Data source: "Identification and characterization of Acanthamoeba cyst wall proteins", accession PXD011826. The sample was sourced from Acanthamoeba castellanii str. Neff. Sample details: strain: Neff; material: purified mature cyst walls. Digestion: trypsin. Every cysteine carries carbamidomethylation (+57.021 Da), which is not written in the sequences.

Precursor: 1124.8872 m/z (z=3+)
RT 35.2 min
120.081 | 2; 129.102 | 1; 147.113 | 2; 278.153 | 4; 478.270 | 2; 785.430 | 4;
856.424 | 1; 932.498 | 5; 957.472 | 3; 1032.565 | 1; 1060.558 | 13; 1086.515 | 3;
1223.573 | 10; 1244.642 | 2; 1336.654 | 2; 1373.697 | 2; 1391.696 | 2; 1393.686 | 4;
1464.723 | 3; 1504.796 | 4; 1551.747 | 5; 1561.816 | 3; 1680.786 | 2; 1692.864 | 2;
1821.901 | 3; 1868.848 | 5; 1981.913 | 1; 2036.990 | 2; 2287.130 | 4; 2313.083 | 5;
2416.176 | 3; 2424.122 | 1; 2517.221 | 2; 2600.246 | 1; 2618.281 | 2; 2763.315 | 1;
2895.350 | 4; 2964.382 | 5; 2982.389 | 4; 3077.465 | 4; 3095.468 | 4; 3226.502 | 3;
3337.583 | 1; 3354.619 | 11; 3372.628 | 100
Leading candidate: FRAPEALFQPSFLGMESAGIHETTYNSIMK
Confidence in the match: very strong, 99%
PTMs: none
Theoretical neutral mass: 3371.6319 Da
Error: +2.3 ppm
Matched intensity: 91%
Cleavages seen: 20 of 29
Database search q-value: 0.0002
Observed mass: 3371.640 Da
Order not fixed by the main ion series: F1-L7, P10-S11, F12-L13, Y25-N26
Identified fragments: 120.081: imm(F), 129.102: y1-H2O+, 147.113: y1+, 278.153: y2+, 478.270: y4+, 785.430: b7+, 856.424: y7+, 932.498: b8+, 957.472: y8+, 1032.565: a9+, 1060.558: b9+, 1086.515: y9+, 1223.573: y10+, 1244.642: b11+, 1336.654: y11+, 1373.697: b12-H2O+, 1393.686: y12+, 1464.723: y13+, 1504.796: b13+, 1551.747: y14+, 1561.816: b14+, 1680.786: y15+, 1692.864: b15+, 1821.901: b16+, 1868.848: y17+, 2036.990: b19+, 2287.130: b21+, 2313.083: y21+, 2416.176: b22+, 2424.122: y22-NH3+, 2517.221: b23+, 2600.246: b24-H2O+, 2618.281: b24+, 2763.315: b25-H2O+, 2964.382: b27-H2O+, 2982.389: b27+, 3077.465: b28-H2O+, 3095.468: b28+, 3372.628: precursor+